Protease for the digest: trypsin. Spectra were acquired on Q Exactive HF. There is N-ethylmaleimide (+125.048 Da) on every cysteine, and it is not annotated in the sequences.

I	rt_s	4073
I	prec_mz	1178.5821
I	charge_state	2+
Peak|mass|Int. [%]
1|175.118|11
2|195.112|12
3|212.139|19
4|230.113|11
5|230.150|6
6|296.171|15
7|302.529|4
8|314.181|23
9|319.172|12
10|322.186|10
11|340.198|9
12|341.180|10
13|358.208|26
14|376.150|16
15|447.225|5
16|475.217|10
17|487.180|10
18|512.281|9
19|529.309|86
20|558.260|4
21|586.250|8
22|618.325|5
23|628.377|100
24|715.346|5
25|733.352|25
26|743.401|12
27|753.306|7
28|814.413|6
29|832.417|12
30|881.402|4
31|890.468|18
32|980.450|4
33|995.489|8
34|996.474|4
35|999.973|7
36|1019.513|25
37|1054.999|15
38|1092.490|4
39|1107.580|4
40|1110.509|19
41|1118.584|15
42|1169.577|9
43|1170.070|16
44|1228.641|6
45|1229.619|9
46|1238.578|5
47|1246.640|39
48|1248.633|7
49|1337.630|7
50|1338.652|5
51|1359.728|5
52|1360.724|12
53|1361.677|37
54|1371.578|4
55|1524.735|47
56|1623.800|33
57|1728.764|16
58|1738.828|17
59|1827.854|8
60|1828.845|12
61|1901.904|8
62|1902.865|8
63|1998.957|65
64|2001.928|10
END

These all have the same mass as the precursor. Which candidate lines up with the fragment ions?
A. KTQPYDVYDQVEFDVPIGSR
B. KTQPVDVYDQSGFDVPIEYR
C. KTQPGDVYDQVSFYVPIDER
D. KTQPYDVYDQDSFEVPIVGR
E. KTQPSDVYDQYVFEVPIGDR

Answer: A
Totals of matched b and y ions: 27 for A, 7 for B, 8 for C, 18 for D and 6 for E.

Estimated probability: 99%
Identified fragments: y1 +R 175.118; y3 +GS 319.172; y5 +PI 529.309; y6 +V 628.377; y7 +D 743.401; y8 +F 890.468; y9 +E 1019.513; y10 +V 1118.584; y11 +Q 1246.640; y12 +D 1361.677; y13 +Y 1524.735; y14 +V 1623.800; y15 +D 1738.828; y16 +Y 1901.904; y17 +P 1998.957; y17 2+ 999.973; b2 +KT 230.150; b3 +Q 358.208; b5 +PY 618.325; b6 +D 733.352; b7 +V 832.417; b8 +Y 995.489; b9 +D 1110.509; b10 +Q 1238.578; b11 +V 1337.630; b14 +EFD 1728.764; b15 +V 1827.854; y5-NH3 512.281; y11-H2O 1228.641; y11-NH3 1229.619; y18-H2O 2+ 1054.999; b2-H2O 212.139; b3-H2O 340.198; b3-NH3 341.180; b6-H2O 715.346; b7-H2O 814.413; b9-H2O 1092.490; prec-H2O 2+ 1169.577; prec-NH3 2+ 1170.070; int(TQ) 230.113; int(PYD) 376.150; int(PYDV) 475.217; int(PYDVYD) 753.306; b15 M+1 1828.845